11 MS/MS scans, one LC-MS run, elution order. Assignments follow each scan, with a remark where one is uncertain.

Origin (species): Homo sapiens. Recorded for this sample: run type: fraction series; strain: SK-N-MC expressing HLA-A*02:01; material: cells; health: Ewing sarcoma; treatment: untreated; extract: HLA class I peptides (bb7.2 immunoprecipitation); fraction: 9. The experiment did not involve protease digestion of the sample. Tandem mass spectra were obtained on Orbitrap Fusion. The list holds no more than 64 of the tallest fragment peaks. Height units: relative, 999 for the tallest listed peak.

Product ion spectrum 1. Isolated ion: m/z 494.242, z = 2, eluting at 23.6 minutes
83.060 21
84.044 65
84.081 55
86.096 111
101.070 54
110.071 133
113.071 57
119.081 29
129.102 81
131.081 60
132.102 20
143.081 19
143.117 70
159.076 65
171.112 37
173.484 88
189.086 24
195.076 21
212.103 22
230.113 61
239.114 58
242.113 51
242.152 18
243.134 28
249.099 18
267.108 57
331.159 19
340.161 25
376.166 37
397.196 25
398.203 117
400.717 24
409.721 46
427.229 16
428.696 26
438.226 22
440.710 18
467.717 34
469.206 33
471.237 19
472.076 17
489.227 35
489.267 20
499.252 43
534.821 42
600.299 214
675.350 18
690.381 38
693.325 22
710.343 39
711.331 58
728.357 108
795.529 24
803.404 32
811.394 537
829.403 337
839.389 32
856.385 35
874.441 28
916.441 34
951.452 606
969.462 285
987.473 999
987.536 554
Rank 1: ASTQTTHEL (prob. 99%)
Peak assignments: y1 +L at 132.102 | y3 +HE at 398.203 | y4 +T at 499.252 | y5 +T at 600.299 | y6 +Q at 728.357 | y7 +T at 829.403 | y8 +S at 916.441 | b2 +AS at 159.076 | b5 +TQT at 489.227 | b8 +THE at 856.385 | b8++ at 428.696 | y2-H2O at 243.134 | y6-H2O at 710.343 | y6-NH3 at 711.331 | y7-H2O at 811.394 | b3-H2O at 242.113 | a2 at 131.081 | p at 987.473 | TQT internal at 331.159 | TTH internal at 340.161 | TTHE internal at 469.206 | Imm-E-H2O at 84.044 | Imm-L/I at 86.096 | Imm-Q at 101.070 | Imm-H at 110.071

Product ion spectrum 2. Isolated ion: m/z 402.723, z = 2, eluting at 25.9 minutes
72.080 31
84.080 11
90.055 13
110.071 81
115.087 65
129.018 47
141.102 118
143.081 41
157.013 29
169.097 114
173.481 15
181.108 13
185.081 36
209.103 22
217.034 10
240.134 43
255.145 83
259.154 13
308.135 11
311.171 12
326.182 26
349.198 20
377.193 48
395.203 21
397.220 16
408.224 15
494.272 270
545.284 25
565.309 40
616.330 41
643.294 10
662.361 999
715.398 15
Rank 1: AAPAPAAHV (prob. 95%)
Peak assignments: y2 +HV at 255.145 | y3 +A at 326.182 | y4 +A at 397.220 | y5 +P at 494.272 | y6 +A at 565.309 | y7 +P at 662.361 | b2 +AA at 143.081 | b3 +P at 240.134 | b4 +A at 311.171 | b5 +P at 408.224 | a2 at 115.087 | AP-CO internal at 141.102 | AP internal at 169.097 | AH-CO internal at 181.108 | AH internal at 209.103 | PAAH internal at 377.193 | PAPAAH internal at 545.284 | Imm-V at 72.080 | Imm-H at 110.071

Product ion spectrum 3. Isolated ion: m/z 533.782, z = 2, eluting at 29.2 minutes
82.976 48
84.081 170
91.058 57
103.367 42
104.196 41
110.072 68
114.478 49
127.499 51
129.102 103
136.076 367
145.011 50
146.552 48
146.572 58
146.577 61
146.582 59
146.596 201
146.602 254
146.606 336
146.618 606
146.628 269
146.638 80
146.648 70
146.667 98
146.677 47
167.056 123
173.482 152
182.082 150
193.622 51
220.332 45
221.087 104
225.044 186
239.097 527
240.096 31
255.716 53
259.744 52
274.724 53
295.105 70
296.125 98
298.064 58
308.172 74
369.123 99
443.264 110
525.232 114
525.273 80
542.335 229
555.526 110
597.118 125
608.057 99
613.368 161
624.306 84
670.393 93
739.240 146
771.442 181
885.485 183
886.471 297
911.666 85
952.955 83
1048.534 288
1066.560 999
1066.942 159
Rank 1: KSQVVAGTNY (prob. 95%)
Peak assignments: y1 +Y at 182.082 | y2 +N at 296.125 | y5 +AGT at 525.232 | y6 +V at 624.306 | b4 at 443.264 | b5 +V at 542.335 | b6 +A at 613.368 | b7 +G at 670.393 | b8 +T at 771.442 | b9 +N at 885.485 | p-NH3++ at 525.273 | p at 1066.560 | Imm-K-NH3 at 84.081 | Imm-Y at 136.076

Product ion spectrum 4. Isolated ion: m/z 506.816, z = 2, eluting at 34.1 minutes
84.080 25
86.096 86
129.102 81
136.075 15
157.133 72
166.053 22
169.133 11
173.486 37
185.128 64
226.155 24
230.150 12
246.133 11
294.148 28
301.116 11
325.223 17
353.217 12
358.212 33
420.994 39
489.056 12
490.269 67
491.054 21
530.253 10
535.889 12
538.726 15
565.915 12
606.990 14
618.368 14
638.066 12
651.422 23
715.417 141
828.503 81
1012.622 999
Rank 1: AILPKPVKM(+15.99) (prob. 98%)
Peak assignments: y1 +M(+15.99) at 166.053 | y2 +K at 294.148 | y4 +PV at 490.269 | y5 +K at 618.368 | y6 +P at 715.417 | y6++ at 358.212 | y7 +L at 828.503 | b2 +AI at 185.128 | y2-CH4SO at 230.150 | y6-CH4SO at 651.422 | a2 at 157.133 | p at 1012.622 | KPV internal at 325.223 | Imm-K-NH3 at 84.080 | Imm-L/I at 86.096

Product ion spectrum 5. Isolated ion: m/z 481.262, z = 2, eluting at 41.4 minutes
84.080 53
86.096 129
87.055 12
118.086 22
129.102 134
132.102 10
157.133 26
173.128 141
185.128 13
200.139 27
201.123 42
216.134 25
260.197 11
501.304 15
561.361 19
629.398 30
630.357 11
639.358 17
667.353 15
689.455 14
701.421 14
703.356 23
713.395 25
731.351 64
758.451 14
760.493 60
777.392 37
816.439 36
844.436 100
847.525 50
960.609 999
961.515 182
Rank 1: ALM(+15.99)DRGAIV (prob. 80%); another sequence or form (prob. 20%)
Peak assignments: y1 +V at 118.086 | y6 at 630.357 | y7 +M(+15.99) at 777.392 | b2 +AL at 185.128 | b7 at 731.351 | b8 +I at 844.436 | y7-CH4SO at 713.395 | b7-CH4SO at 667.353 | a2 at 157.133 | a7 at 703.356 | a8 at 816.439 | p at 961.515 | Imm-L/I at 86.096

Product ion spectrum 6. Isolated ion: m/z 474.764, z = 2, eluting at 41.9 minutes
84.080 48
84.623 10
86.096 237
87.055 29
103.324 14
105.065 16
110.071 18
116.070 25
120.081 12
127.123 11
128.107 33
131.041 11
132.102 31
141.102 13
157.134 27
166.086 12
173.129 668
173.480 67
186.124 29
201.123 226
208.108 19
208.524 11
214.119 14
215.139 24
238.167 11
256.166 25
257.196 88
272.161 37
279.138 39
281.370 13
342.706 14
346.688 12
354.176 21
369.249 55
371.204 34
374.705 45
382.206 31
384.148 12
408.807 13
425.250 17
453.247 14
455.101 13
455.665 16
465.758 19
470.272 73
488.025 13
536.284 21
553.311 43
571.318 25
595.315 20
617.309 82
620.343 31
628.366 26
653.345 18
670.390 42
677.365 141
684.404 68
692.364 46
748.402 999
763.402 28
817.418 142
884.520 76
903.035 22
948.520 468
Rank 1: SIAGKNVM(+15.99)L (prob. 95%)
Peak assignments: y1 +L at 132.102 | y2 +M(+15.99) at 279.138 | y5 +KNV at 620.343 | y6 +G at 677.365 | y7 +A at 748.402 | y7++ at 374.705 | b2 +SI at 201.123 | b3 +A at 272.161 | b6 +GKN at 571.318 | b7 +V at 670.390 | b8 +M(+15.99) at 817.418 | y2-CH4SO at 215.139 | y7-CH4SO at 684.404 | y7-CH4SO++ at 342.706 | b6-H2O at 553.311 | a2 at 173.129 | p-H2O++ at 465.758 | p at 948.520 | GK internal at 186.124 | NV internal at 214.119 | AGKN internal at 371.204 | Imm-K-NH3 at 84.080 | Imm-L/I at 86.096 | Imm-N at 87.055

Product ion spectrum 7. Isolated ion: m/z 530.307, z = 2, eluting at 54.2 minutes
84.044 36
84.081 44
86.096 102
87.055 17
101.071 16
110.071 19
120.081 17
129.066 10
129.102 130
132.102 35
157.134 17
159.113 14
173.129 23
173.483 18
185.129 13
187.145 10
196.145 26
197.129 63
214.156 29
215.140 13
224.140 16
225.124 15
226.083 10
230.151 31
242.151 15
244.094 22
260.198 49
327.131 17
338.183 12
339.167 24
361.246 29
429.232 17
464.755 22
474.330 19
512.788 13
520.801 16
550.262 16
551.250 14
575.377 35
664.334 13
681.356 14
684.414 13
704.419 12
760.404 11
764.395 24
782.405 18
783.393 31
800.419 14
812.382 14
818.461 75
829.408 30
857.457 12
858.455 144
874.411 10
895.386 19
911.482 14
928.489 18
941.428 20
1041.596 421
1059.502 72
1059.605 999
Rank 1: QLNETLTKL (prob. 99%)
Peak assignments: y1 +L at 132.102 | y2 +K at 260.198 | y3 +T at 361.246 | y4 +L at 474.330 | y5 +T at 575.377 | y6 +E at 704.419 | y7 +N at 818.461 | b2 +QL at 242.151 | b7 at 800.419 | b8++ +K at 464.755 | b2-H2O at 224.140 | b2-NH3 at 225.124 | b3-H2O at 338.183 | b3-NH3 at 339.167 | b6-H2O at 681.356 | b7-H2O at 782.405 | b7-NH3 at 783.393 | b8-NH3 at 911.482 | a1 at 101.071 | a2 at 214.156 | p at 1059.605 | Imm-E-H2O at 84.044 | Imm-K-NH3 at 84.081 | Imm-L/I at 86.096 | Imm-N at 87.055

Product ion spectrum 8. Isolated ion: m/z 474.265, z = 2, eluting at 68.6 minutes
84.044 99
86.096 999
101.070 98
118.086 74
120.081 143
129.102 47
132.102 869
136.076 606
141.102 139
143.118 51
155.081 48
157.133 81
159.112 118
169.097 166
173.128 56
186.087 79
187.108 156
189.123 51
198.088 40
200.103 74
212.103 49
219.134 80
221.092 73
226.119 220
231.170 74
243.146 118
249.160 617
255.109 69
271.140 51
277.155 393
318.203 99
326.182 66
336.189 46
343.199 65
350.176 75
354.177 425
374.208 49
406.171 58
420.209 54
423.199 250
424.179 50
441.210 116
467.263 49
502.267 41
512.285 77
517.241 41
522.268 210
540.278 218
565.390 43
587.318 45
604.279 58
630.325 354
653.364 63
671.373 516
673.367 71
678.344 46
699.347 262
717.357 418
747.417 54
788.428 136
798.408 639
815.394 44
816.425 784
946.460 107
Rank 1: YLPAGQSVL (prob. 95%)
Peak assignments: y1 +L at 132.102 | y2 +V at 231.170 | y3 +S at 318.203 | y7 at 671.373 | b2 +YL at 277.155 | b3 +P at 374.208 | b5 +AG at 502.267 | b6 +Q at 630.325 | b7 +S at 717.357 | b8 +V at 816.425 | y7-H2O at 653.364 | b7-H2O at 699.347 | b8-H2O at 798.408 | a2 at 249.160 | a8 at 788.428 | PA-CO internal at 141.102 | SV-CO internal at 159.112 | PA internal at 169.097 | GQ internal at 186.087 | SV internal at 187.108 | PAG internal at 226.119 | PAGQ internal at 354.177 | PAGQS internal at 441.210 | PAGQSV internal at 540.278 | Imm-Q-NH3 at 84.044 | Imm-L/I at 86.096 | Imm-Q at 101.070 | Imm-Y at 136.076

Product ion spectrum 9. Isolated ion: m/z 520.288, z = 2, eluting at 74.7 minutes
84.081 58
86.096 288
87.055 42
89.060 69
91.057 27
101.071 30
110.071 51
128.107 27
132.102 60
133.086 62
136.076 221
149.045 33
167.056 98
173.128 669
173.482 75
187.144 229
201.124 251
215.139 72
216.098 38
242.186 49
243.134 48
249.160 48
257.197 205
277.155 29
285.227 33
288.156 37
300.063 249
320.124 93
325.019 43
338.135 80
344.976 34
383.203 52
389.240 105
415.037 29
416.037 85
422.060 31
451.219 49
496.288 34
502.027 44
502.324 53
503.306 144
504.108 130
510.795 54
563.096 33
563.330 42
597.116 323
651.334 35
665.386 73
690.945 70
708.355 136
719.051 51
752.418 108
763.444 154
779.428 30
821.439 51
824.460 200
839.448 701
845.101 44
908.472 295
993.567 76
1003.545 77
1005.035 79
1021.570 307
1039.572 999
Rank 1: SLSSYLKEI (prob. 99%)
Peak assignments: y1 +I at 132.102 | y3 +KE at 389.240 | y4 +L at 502.324 | y5 +Y at 665.386 | y6 +S at 752.418 | y7 +S at 839.448 | b2 +SL at 201.124 | b3 +S at 288.156 | b6 +SYL at 651.334 | b7 +K at 779.428 | b8 +E at 908.472 | y2-H2O at 243.134 | y7-H2O at 821.439 | a2 at 173.128 | p at 1039.572 | SSY-H2O internal at 320.124 | SSY internal at 338.135 | LSSY internal at 451.219 | Imm-K-NH3 at 84.081 | Imm-L/I at 86.096 | Imm-Y at 136.076

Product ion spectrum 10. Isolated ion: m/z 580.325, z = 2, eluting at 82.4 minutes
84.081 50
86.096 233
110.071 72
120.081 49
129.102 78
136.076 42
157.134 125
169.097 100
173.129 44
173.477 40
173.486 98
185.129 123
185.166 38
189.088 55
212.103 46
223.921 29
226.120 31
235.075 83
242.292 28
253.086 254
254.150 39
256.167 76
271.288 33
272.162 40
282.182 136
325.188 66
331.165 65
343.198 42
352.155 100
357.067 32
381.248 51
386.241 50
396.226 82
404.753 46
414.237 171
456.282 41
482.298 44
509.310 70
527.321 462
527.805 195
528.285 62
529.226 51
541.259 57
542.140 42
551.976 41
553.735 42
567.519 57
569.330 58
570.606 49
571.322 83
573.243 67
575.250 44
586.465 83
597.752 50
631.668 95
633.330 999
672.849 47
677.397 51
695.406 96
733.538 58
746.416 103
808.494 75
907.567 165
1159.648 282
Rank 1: LAASALPALVM(+15.99)S (prob. 99%)
Peak assignments: y2 +M(+15.99)S at 253.086 | y3 +V at 352.155 | y6 +PAL at 633.330 | y7 +L at 746.416 | b2 +LA at 185.129 | b3 +A at 256.167 | b4 +S at 343.198 | b5 +A at 414.237 | b6 +L at 527.321 | b8 +PA at 695.406 | b9 +L at 808.494 | b10 +V at 907.567 | y2-CH4SO at 189.088 | y2-H2O at 235.075 | y6-CH4SO at 569.330 | b4-H2O at 325.188 | b5-H2O at 396.226 | b6-H2O at 509.310 | b8-H2O at 677.397 | a2 at 157.134 | a5 at 386.241 | p-H2O++ at 571.322 | p at 1159.648 | PA internal at 169.097 | SAL-H2O internal at 254.150 | SAL internal at 272.162 | ALP internal at 282.182 | PALVM(+15.99) internal at 528.285 | Imm-L/I at 86.096

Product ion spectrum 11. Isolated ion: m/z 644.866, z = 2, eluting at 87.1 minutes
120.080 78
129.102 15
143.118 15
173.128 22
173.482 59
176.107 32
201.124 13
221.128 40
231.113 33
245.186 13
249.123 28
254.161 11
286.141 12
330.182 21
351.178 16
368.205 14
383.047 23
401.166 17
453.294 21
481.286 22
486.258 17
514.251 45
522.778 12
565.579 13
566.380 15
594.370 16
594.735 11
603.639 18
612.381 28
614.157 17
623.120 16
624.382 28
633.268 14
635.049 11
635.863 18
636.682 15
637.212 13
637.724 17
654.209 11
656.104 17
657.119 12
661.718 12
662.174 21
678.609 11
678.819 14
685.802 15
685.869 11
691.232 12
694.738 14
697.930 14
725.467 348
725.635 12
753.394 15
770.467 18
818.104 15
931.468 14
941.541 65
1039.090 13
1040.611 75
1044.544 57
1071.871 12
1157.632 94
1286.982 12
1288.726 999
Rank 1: FTVTDPRNILL (prob. 45%); FTVTDPRNLLL (prob. 45%)
These differ only by I and L, which have the same mass.
Peak assignments, assuming the first: y2 +LL at 245.186 | y6 at 725.467 | y8 +TD at 941.541 | y9 +V at 1040.611 | b2 +FT at 249.123 | b8 at 931.468 | b9 +I at 1044.544 | b9++ at 522.778 | b10 +L at 1157.632 | b2-H2O at 231.113 | b3-H2O at 330.182 | a2 at 221.128 | p-H2O++ at 635.863 | p at 1288.726 | PRN internal at 368.205 | PRNI internal at 481.286 | PRNIL internal at 594.370 | Imm-F at 120.080